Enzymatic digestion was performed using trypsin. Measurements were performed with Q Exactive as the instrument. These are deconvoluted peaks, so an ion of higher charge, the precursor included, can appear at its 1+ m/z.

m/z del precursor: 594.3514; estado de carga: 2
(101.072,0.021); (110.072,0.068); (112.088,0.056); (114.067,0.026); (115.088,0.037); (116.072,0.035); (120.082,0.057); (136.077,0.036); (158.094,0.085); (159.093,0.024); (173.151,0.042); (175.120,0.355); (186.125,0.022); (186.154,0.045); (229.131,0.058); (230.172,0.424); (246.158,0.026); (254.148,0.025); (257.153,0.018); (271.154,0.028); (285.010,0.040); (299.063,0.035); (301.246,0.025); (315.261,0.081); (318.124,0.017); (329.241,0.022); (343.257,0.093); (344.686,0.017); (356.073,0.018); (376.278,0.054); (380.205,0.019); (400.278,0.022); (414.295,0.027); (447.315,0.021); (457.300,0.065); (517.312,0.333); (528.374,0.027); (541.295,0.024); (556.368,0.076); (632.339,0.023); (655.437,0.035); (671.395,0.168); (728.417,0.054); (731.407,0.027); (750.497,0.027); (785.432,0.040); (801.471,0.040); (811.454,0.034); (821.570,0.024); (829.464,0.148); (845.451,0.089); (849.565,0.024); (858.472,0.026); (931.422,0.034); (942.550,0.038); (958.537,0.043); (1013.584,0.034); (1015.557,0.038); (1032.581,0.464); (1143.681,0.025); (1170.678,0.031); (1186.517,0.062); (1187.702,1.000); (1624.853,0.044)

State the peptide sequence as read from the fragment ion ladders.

Converting the precursor at m/z 594.3514 (2+) to neutral mass gives 1186.688 Da.

y series (read from the C-terminus; start 19.018, water plus a proton):
y1 175.120: +156.102 = R
y2 246.158: +71.038 = A
y? 517.312: +271.154 = an unread stretch
y? 632.339: +115.027 = D
y? 731.407: +99.068 = V
y? 845.451: +114.044 = N
The whole peptide (MH+) lies 342.24 above the last y ion, matching L/I with the terminal +229.16

Stepping through the b ions from the N-terminus, beginning from a proton (1.007):
b1 343.257: +342.250 = L/I with the terminal +229.16
b2 457.300: +114.043 = N
b3 556.368: +99.068 = V
b4 671.395: +115.027 = D
b5 728.417: +57.022 = G
b6 829.464: +101.047 = T
b7 942.550: +113.086 = L/I
b8 1013.584: +71.034 = A
The gap from the last b ion to the whole peptide (MH+, less water) is 156.10, which corresponds to R

matched_peptide = [TMT6plex]-LNVDGTIAR; calculated_mass = 1186.687 Da. The mass differences alone cannot distinguish L from I.

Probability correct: 0.99
Identified fragments:
- immonium R-NH3, 112.088
- y(1)-NH3+, 158.094
- y(1)+, 175.120
- y(2)-NH3+, 229.131
- whole tag, 230.172
- y(2)+, 246.158
- a(1)+, 315.261
- b(1)+, 343.257
- b(2)+, 457.300
- y(5)+, 517.312
- a(3)+, 528.374
- b(3)+, 556.368
- y(6)+, 632.339
- b(4)+, 671.395
- b(5)+, 728.417
- y(7)+, 731.407
- a(6)+, 801.471
- b(6)-H2O+, 811.454
- b(6)+, 829.464
- y(8)+, 845.451
- b(7)+, 942.550
- b(8)+, 1013.584
- precursor+, 1187.702